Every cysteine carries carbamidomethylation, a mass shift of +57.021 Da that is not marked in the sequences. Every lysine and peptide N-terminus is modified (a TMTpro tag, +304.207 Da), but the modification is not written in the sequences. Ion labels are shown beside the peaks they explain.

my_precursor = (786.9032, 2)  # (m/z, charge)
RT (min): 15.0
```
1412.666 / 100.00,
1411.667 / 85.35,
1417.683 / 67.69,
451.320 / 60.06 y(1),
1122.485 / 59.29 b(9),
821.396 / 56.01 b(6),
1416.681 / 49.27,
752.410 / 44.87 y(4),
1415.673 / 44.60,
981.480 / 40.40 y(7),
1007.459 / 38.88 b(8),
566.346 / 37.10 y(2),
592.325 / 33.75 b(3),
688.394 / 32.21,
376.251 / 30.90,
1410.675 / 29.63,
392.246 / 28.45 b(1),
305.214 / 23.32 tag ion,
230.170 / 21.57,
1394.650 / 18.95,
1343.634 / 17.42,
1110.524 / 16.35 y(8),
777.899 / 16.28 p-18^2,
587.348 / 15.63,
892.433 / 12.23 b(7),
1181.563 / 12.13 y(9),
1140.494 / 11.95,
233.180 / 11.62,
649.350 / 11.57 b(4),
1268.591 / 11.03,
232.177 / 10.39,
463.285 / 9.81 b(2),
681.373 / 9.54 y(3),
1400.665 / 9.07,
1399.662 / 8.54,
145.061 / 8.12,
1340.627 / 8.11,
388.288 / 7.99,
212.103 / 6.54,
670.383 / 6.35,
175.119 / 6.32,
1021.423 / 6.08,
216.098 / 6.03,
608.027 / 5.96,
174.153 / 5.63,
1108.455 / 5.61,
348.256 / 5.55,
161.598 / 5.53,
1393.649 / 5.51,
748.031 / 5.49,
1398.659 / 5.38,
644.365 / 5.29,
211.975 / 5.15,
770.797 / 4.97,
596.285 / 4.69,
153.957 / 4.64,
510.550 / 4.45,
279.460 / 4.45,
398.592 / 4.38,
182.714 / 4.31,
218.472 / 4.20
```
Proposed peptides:
  SAEGGDADDK | 99%
Formula: C52[13C]14H107N13[15N]4O26 | Calculated monoisotopic mass: 1571.7924 Da | Matched intensity: 41% | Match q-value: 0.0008 | Species: Mus musculus

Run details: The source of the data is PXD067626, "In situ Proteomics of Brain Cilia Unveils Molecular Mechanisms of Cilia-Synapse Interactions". The sample originates from Mus musculus. Peptides were produced with trypsin as the protease. Dissociation method: HCD.